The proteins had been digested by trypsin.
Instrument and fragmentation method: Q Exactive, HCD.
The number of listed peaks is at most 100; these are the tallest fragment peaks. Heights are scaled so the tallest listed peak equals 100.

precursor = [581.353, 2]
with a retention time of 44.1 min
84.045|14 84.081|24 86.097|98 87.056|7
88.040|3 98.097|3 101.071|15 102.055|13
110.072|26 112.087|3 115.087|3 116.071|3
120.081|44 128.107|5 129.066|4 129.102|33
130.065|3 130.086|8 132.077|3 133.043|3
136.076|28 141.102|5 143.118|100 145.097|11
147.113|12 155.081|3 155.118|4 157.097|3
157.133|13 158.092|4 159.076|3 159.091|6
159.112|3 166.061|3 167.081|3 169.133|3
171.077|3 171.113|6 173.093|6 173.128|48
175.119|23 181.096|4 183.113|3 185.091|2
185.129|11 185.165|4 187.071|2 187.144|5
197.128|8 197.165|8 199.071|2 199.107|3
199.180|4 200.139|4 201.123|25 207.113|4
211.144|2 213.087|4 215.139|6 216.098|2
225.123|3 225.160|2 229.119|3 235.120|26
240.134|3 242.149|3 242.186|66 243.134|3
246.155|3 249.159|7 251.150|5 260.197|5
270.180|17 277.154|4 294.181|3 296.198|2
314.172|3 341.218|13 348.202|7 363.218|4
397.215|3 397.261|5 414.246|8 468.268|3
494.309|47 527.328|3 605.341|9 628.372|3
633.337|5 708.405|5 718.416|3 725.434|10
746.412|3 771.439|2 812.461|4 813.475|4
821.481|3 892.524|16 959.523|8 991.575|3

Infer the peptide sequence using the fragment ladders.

The 2+ precursor ion, m/z 581.353, has neutral mass 1160.691 Da.

y ions, from the C-terminus, starting at water plus a proton (19.018):
y1 147.113: +128.095 = K
y2 260.197: +113.084 = L/I
y4 494.309: +234.112 = a gap (could be A + Y, or F + S, or H + P, in either order)
y6 708.405: +214.096 = a gap (could be D + V, in either order)
y7 821.481: +113.076 = L/I
y8 892.524: +71.043 = A
The last y ion falls 269.17 short of MH+, which corresponds to a gap (could be L/I + R, in either order)

b series, read from the N-terminus, starting from a proton (1.007):
b1 171.113: +170.106 = L/I with the terminal +57.02
b2 270.180: +99.067 = V
b3 341.218: +71.038 = A

From these steps alone: (cam)-LVAL[gap 214.096][gap 234.112]LK. Any L could be I.

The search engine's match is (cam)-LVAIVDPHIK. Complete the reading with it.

214.096: VD, 214.095 by calculation
234.112: PH, 234.112 by calculation
The peptide's calculated mass is 1160.692 Da.

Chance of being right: 85%
Fragment ions: immonium K-NH3 at 84.08, immonium L/I at 86.10, immonium D at 88.04, immonium H at 110.07, y1-H2O at 129.10, y1-NH3 at 130.09, a1 at 143.12, y1 at 147.11, int AI-CO at 157.13, b1 at 171.11, int DP-CO at 185.09, int AI at 185.13, int DP at 213.09, int PH at 235.12, a2 at 242.19, int HI at 251.15, y2 at 260.20, b2 at 270.18, b3 at 341.22, int PHI at 348.20, y4 at 494.31, y6 at 708.41, y7 at 821.48, y8 at 892.52